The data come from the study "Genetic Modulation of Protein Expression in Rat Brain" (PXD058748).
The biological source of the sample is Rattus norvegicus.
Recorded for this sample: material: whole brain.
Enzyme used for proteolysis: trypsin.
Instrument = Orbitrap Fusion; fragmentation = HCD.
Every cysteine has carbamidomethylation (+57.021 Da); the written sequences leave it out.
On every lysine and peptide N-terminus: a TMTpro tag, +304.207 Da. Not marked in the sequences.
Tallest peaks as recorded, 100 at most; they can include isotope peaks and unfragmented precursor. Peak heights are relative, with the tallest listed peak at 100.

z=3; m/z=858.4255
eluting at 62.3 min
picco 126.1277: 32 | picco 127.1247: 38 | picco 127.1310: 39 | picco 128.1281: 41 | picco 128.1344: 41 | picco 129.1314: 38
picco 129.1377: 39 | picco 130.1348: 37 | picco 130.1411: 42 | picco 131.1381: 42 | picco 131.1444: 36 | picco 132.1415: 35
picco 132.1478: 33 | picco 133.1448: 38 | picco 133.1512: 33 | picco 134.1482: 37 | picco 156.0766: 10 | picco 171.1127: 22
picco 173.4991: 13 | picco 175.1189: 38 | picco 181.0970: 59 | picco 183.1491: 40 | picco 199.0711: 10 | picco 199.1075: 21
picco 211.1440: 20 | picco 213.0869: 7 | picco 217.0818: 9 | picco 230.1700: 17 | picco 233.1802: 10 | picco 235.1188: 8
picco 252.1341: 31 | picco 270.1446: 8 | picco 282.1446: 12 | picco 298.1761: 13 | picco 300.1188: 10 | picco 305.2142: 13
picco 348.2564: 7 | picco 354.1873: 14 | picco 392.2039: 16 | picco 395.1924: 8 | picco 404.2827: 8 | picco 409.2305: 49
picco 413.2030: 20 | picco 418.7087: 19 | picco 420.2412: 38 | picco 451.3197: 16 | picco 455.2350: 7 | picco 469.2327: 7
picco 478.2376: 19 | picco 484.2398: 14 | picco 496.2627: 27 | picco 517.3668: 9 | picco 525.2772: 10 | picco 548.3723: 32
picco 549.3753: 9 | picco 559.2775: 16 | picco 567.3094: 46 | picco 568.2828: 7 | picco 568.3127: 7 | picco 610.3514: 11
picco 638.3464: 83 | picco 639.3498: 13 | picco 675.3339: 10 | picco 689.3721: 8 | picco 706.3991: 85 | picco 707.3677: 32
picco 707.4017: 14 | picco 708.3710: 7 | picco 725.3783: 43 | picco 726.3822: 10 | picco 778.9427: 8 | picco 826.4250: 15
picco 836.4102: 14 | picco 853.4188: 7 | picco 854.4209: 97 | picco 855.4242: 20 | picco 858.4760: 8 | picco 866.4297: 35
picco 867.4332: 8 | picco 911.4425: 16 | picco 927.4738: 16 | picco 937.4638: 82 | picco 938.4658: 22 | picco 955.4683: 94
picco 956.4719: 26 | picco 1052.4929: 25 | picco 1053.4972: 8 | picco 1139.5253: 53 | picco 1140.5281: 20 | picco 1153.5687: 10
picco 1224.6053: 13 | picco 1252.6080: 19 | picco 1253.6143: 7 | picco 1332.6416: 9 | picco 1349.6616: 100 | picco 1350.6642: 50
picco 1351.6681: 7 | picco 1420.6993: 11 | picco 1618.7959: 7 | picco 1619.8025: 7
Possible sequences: {"DFASETPTAPLSDACPLSPHR": "high"}
Modifications: only the fixed ones; Monoisotopic mass: 2572.2552 Da; Share of listed intensity explained: 88%; Backbone bonds with an ion: 17 of 20; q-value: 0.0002; Neutral mass: 2572.255 Da; Order taken from the database: P7-T8, P16-L17, P19-H20
What each peak is: 126.1277 (reporter) | 127.1247 (reporter) | 127.1310 (reporter) | 128.1281 (reporter) | 128.1344 (reporter) | 129.1314 (reporter) | 129.1377 (reporter) | 130.1348 (reporter) | 130.1411 (reporter) | 131.1381 (reporter) | 131.1444 (reporter) | 132.1415 (reporter) | 132.1478 (reporter) | 133.1448 (reporter) | 133.1512 (reporter) | 134.1482 (reporter) | 171.1127 (int(TP-CO)) | 175.1189 (y1+) | 181.0970 (int(TP-H2O)) | 183.1491 (int(PL-CO)) | 199.0711 (int(SE-H2O)) | 199.1075 (int(TP)) | 211.1440 (int(PL)) | 217.0818 (int(SE)) | 235.1188 (int(PH)) | 252.1341 (int(PTA-H2O)) | 270.1446 (int(PTA)) | 298.1761 (int(PLS)) | 305.2142 (intact tag) | 392.2039 (y3-NH3+) | 409.2305 (y3+) | 413.2030 (int(PLSD)) | 420.2412 (b1+) | 469.2327 (y8++) | 484.2398 (int(PLSDA)) | 496.2627 (y4+) | 567.3094 (b2+) | 568.3127 (b2+ M+1) | 610.3514 (a3+) | 638.3464 (b3+) | 639.3498 (b3+ M+1) | 675.3339 (y12++) | 689.3721 (y6-NH3+) | 706.3991 (y6+) | 707.3677 (b4-H2O+) | 707.4017 (y6+ M+1) | 708.3710 (b4-H2O+ M+1) | 725.3783 (b4+) | 726.3822 (b4+ M+1) | 826.4250 (a5+) | 836.4102 (b5-H2O+) | 854.4209 (b5+) | 855.4242 (b5+ M+1) | 866.4297 (y7+) | 867.4332 (y7+ M+1) | 927.4738 (a6+) | 937.4638 (y8+) | 938.4658 (y8+ M+1) | 955.4683 (b6+) | 956.4719 (b6+ M+1) | 1052.4929 (y9+) | 1053.4972 (y9+ M+1) | 1139.5253 (y10+) | 1140.5281 (y10+ M+1) | 1153.5687 (b8+) | 1224.6053 (b9+) | 1252.6080 (y11+) | 1253.6143 (y11+ M+1) | 1332.6416 (y12-NH3+) | 1349.6616 (y12+) | 1350.6642 (y12+ M+1) | 1351.6681 (y12+ M+2) | 1420.6993 (y13+) | 1618.7959 (y15+) | 1619.8025 (y15+ M+1)